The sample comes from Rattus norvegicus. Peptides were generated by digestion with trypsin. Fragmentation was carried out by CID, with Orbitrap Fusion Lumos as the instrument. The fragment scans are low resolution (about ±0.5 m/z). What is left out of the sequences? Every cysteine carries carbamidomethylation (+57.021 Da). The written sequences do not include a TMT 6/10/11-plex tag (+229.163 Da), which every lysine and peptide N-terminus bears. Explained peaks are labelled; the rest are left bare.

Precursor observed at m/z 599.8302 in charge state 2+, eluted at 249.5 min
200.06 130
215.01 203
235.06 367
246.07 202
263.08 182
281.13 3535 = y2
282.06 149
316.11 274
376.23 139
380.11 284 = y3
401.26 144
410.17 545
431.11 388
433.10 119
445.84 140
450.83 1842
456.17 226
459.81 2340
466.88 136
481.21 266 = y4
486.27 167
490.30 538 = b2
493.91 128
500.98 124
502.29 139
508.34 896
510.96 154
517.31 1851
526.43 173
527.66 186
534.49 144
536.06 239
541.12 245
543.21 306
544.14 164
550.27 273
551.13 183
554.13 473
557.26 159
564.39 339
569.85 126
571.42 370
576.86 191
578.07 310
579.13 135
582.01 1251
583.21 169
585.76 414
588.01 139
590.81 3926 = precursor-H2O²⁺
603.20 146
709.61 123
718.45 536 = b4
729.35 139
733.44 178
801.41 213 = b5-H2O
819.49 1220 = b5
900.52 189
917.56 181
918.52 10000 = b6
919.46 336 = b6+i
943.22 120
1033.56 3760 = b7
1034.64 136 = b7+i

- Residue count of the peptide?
  Number of residues: 8.

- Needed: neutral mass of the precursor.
  Multiplying (m/z − 1.00728) by 2 gives a neutral mass of 1197.646 Da.

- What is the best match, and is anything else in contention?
  FLLDTVDF
P(correct): 99%